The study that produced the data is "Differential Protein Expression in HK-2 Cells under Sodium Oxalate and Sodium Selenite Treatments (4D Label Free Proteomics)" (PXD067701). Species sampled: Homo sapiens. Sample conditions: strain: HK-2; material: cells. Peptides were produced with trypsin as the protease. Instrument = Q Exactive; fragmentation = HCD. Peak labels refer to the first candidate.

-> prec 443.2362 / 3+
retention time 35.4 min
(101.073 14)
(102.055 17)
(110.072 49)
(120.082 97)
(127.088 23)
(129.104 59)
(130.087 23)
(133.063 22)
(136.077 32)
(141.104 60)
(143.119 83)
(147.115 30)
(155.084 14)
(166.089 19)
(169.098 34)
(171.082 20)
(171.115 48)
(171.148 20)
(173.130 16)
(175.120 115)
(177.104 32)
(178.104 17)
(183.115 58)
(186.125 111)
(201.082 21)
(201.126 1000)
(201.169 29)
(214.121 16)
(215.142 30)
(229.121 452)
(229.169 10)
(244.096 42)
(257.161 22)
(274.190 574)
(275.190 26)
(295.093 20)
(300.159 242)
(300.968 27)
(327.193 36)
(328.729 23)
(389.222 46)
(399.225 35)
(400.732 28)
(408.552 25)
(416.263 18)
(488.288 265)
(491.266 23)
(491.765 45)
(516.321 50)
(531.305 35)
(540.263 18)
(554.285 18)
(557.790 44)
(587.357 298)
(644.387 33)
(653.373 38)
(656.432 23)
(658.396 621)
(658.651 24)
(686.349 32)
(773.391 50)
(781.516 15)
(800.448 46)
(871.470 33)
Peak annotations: y1 +R = 175.120, y2 +V = 274.190, y4 +EL = 516.321, y5 +H = 653.373, y5^2+ = 327.193, y6 +F = 800.448, y6^2+ = 400.732, y7 +A = 871.470, y9^2+ +DQ = 557.790, b2 +NV = 214.121, y2-NH3 = 257.161, y8-H2O^2+ = 491.266, y8-NH3^2+ = 491.765, a2 = 186.125, imm Q = 101.073, imm E = 102.055, imm H = 110.072, imm F = 120.082
Assignment: NVDQAFHELVR 99%
PTMs: none
Theoretical neutral mass: 1326.6680 Da
Error: +14.1 ppm
Protein: Ras-related protein R-Ras2 (RRAS2, P62070)
Taxon: Homo sapiens
Neutral mass: 1326.687 Da
Order taken from the database: N1-V2, D3-Q4, E8-L9